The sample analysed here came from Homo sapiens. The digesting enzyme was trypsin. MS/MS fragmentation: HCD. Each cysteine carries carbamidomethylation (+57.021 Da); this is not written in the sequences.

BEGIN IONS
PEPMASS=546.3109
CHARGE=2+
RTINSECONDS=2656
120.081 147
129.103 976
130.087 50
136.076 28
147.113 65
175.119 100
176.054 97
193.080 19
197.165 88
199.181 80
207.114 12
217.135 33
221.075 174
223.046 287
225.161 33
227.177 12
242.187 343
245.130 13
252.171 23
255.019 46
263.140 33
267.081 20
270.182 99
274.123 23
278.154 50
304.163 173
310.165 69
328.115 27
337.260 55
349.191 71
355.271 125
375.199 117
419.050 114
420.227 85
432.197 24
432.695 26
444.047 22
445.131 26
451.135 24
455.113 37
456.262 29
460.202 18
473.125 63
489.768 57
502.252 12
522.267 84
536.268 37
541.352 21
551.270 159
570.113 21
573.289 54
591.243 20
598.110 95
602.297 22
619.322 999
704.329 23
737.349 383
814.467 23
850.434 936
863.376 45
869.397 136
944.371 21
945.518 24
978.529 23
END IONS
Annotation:
* 129.103 = y1-18
* 130.087 = y1-17
* 147.113 = y1
* 225.161 = b2-17
* 242.187 = b2
* 274.123 = int(MAA)
* 278.154 = y2
* 337.260 = b3-18
* 349.191 = y3
* 355.271 = b3
* 420.227 = y4
* 460.202 = int(WMAA)
* 489.768 = y8(2+)
* 502.252 = int(LWMA)
* 541.352 = b4
* 551.270 = y5
* 737.349 = y6
* 814.467 = b7
* 850.434 = y7
* 978.529 = y8
Putative IDs:
  LKLWMAAMK (0.99)
Precursor error: +3.8 ppm; Explained intensity: 49%; Bond coverage: 8 of 8; From protein: Glutathione S-transferase omega-1 (GSTO1, P78417); Residues: 199-207; Organism: Homo sapiens; Observed mass: 1090.607 Da; Stretches of unproven order: none